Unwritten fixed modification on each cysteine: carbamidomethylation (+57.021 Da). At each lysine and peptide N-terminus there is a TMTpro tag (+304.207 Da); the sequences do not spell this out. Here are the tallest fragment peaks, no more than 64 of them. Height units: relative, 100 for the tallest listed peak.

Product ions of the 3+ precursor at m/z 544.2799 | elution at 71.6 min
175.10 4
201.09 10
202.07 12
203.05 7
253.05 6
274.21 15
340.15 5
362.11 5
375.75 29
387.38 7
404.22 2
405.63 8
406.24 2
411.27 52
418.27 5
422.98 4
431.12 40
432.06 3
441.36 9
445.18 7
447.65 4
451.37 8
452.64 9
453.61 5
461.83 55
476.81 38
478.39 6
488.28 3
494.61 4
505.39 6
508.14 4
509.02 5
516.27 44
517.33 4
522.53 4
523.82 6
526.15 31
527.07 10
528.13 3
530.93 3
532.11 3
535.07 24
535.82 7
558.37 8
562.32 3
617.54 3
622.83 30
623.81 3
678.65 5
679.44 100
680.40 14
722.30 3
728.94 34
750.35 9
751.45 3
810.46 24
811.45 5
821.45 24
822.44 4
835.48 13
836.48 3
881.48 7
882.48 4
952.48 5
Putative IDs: {"DMAGAAMYELVR": "99%"}
Calculated monoisotopic mass: 1629.8179 Da | Mass error: -0.0 ppm | Intensity explained: 59% | Protein's organism: Homo sapiens | Neutral mass: 1629.818 Da | Cleavage: one end was not made by the enzyme | Order not shown by the fragments: D1-A3, G4-A5
Fragment matches: {"y5": 679.44, "b6++": 411.27, "y4": 516.27, "y8++ or b7++": 476.81, "b11++": 728.94, "b9++": 622.83, "b5++": 375.75, "y6": 810.46, "b6": 821.45, "y2": 274.21, "y5 isotope": 680.40, "y7++": 441.36, "b5": 750.35, "y6++": 405.63, "b8++": 558.37, "y7": 881.48, "y3": 387.38, "y9++": 505.39, "y6 isotope": 811.45, "b6 isotope": 822.44, "y4 isotope": 517.33, "y7 isotope": 882.48, "y1": 175.10, "b5 isotope": 751.45}

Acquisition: Sample from Homo sapiens. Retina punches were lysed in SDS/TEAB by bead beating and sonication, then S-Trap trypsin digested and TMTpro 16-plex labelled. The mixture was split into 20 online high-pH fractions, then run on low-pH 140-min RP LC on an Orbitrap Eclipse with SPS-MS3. Sample conditions: material: retina (macular punch inferior to fovea); mixed in multiplex: post-mortem interval 12 h and 18 h, 7 donors; fraction: high pH fraction 24% acetonitrile. Digestion protease: trypsin. Fragmentation was carried out by CID, with Orbitrap Eclipse as the instrument. Fragments were measured at unit resolution, so match them within 0.5 m/z.